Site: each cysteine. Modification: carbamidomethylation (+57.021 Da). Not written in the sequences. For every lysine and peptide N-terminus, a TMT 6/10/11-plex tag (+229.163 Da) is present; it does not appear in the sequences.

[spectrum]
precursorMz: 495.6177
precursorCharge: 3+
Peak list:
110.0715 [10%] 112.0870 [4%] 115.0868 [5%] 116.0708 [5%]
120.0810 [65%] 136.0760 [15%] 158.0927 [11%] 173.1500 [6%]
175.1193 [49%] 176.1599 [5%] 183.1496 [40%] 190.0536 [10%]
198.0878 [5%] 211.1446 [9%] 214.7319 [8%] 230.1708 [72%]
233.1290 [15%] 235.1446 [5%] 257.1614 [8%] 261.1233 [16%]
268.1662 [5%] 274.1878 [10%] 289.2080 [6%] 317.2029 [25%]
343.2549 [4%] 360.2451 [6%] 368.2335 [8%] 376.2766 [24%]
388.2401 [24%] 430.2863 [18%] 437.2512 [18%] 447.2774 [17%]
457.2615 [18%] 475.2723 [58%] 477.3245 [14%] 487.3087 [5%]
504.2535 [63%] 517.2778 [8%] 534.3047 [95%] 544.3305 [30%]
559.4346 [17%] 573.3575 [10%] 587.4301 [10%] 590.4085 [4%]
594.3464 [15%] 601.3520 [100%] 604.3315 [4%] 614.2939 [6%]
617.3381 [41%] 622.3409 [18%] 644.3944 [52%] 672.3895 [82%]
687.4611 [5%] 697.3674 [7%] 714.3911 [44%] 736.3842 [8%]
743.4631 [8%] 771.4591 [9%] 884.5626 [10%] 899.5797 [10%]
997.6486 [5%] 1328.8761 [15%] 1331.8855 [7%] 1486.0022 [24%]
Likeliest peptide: SLNGAVPLGSNAR
Match confidence: secure
Molecular formula: C60[13C]4H110N19[15N]O20 | Precursor error: +0.2 ppm | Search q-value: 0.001 | From protein: Activity-dependent neuroprotector homeobox protein (ADNP, Q9H2P0) | Position in protein: 204-216 | Organism: Homo sapiens | Neutral mass: 1483.831 Da
Fragment ions:
y1+: 175.12
y5+: 504.25
y6+: 617.34
y7+: 714.39
b1+: 317.20
b2+: 430.29
b3+: 544.33
b4+: 601.35
b5+: 672.39
b6+: 771.46
y1-NH3+: 158.09
y7-NH3+: 697.37
a1+: 289.21
a4+: 573.36
a5+: 644.39
a6+: 743.46
internal AVP: 268.17
immonium R-NH3: 112.09
tag ion: 230.17

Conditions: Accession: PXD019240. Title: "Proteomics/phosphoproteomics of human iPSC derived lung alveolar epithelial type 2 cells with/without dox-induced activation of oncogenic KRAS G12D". Sampled organism(s): Homo sapiens. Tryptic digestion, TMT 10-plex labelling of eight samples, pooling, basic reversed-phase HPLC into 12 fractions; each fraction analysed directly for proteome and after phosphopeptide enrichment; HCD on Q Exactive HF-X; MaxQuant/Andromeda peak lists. Conditions of this sample: strain: iPSC line with NKX2-1 GFP and SFTPC tdTomato reporters; material: iPSC-derived alveolar epithelial type 2 cells; genotype: doxycycline-inducible KRAS G12D in AAVS1; extract: whole proteome; tmt mix: doxycycline vs vehicle. Proteins were cut into peptides with trypsin. The measurements were made on Q Exactive HF-X. The peak lists were processed by MaxQuant, which moves fragments of known charge to their 1+ m/z.